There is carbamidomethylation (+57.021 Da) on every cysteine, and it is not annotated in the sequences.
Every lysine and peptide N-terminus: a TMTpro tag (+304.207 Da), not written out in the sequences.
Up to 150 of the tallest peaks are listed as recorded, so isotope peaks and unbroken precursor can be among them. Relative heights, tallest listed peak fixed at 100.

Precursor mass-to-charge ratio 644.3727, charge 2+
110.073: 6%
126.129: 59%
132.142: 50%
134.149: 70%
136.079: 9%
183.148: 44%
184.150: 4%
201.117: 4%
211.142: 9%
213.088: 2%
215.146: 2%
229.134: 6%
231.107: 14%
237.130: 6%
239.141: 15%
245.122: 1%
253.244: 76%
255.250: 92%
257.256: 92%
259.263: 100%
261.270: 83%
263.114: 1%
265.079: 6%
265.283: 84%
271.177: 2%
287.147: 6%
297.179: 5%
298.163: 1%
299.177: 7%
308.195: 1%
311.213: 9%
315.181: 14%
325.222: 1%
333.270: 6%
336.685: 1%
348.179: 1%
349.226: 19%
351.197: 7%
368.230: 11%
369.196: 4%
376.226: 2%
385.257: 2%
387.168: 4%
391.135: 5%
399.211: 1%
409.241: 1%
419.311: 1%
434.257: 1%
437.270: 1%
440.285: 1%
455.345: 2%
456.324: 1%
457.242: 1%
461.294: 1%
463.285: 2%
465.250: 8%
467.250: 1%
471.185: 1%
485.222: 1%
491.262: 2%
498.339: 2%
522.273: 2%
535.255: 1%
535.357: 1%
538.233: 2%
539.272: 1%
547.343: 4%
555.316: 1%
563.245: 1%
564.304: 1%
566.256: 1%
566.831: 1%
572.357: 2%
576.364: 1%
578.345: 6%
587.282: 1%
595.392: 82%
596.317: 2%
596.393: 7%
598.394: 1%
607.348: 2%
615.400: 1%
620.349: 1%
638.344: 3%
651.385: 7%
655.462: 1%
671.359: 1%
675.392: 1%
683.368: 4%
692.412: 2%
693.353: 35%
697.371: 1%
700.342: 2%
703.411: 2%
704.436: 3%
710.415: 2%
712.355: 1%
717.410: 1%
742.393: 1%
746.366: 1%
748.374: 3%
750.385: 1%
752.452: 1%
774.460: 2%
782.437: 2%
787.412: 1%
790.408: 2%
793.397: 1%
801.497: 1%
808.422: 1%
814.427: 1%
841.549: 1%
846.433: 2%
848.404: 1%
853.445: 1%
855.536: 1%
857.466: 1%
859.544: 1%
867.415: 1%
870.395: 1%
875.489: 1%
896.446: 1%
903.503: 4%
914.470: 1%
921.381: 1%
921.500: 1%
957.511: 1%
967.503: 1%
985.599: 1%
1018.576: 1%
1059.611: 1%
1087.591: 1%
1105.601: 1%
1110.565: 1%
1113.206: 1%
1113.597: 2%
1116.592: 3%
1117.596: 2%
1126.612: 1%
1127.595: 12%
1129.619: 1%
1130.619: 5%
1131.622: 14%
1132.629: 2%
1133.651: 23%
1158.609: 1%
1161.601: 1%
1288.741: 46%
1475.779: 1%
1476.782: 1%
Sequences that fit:
* CIDPLPIR (prob. 90%)
Modifications: only the fixed ones | Elemental formula: C51[13C]7H99N13[15N]2O15S | Share of listed intensity explained: 26% | Bond coverage: 5 of 7 | Order not shown by the fragments: P6-R8
Assignments: 126.129 -> reporter ion | 132.142 -> reporter ion | 134.149 -> reporter ion | 271.177 -> y2-NH3+ | 368.230 -> y3-NH3+ | 385.257 -> y3+ | 465.250 -> b1+ | 498.339 -> y4+ | 595.392 -> y5+ | 596.393 -> y5+ isotope | 692.412 -> y6-H2O+ | 693.353 -> b3+ | 710.415 -> y6+ | 790.408 -> b4+ | 903.503 -> b5+

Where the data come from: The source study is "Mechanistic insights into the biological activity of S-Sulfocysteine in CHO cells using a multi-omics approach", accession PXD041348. Sample source (organism): Cricetulus griseus. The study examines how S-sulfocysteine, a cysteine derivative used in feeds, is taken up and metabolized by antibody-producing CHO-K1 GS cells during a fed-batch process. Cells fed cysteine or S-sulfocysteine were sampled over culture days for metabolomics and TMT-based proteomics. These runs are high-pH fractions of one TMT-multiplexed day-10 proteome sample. Recorded for this sample: run type: fraction series; strain: CHO-K1 GS; material: cells; extract: tryptic peptides, high pH reversed-phase fraction; fraction: fraction 3. Protein digestion was performed with trypsin. Instrument = timsTOF Pro.